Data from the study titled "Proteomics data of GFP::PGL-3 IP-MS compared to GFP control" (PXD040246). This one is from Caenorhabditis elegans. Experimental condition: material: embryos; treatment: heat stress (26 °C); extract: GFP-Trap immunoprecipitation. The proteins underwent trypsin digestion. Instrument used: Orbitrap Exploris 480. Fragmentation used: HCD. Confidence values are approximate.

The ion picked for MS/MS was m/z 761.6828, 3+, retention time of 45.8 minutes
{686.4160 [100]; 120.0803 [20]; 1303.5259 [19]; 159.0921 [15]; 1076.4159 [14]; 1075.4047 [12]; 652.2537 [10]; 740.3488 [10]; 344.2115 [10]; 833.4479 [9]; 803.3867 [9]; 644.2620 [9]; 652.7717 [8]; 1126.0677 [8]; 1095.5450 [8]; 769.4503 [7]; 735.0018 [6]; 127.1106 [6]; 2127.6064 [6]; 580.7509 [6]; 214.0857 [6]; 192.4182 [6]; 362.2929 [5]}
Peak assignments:
mz,ion
686.4160,y6
833.4479,y7
1095.5450,y9
1075.4047,b9
1303.5259,b11
652.2537,b11++
769.4503,y7-CH4SO
740.3488,precursor-CH4SO+++
120.0803,immonium F
159.0921,immonium W
1076.4159,b9 iso1
Suggested sequence: WDESRGDDNIDFM[Oxidation]PTILSR, 0.90
Modifications: oxidation on M13; Precursor error: -0.3 ppm; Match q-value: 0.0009; Protein match: DNA replication licensing factor mcm-5 (mcm-5, Q21902); Location: 494-512; Stretches of unproven order: W1-N9, P14-R19